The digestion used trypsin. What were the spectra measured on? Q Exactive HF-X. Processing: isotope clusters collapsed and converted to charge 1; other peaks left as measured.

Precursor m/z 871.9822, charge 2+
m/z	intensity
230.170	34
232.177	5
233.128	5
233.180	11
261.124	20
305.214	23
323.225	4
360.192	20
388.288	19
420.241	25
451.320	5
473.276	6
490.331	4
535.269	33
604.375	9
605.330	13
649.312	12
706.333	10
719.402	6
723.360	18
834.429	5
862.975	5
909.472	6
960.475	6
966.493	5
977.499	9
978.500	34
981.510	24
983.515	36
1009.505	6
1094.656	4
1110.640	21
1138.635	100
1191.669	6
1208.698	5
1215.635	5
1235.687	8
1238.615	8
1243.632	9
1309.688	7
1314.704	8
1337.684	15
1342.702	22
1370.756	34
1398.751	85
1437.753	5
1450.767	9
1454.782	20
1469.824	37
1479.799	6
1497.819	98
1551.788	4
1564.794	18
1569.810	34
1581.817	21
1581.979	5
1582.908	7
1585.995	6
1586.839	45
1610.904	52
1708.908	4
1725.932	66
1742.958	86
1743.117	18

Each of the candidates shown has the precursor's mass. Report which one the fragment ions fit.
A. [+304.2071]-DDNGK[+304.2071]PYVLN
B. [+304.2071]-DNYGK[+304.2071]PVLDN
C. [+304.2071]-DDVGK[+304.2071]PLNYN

A, which is [+304.2071]-DDNGK[+304.2071]PYVLN. Compare the matched b and y ions: 12 for A, 2 for B and 4 for C.

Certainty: firm, 99%
Identified fragments:
y5 605.330
y7 1094.656
y8 1208.698
b1 420.241
b2 535.269
b3 649.312
b4 706.333
b5 1138.635
b6 1235.687
b7 1398.751
b8 1497.819
b9 1610.904
y8-NH3 1191.669
b8-H2O 1479.799
a5 1110.640
a7 1370.756
a8 1469.824
a9 1582.908
precursor-H2O²⁺ 862.975
precursor 1742.958
PYV internal 360.192
PYVL internal 473.276
NGK[+304.2071] internal 604.375
DNGK[+304.2071] internal 719.402
cleaved tag 305.214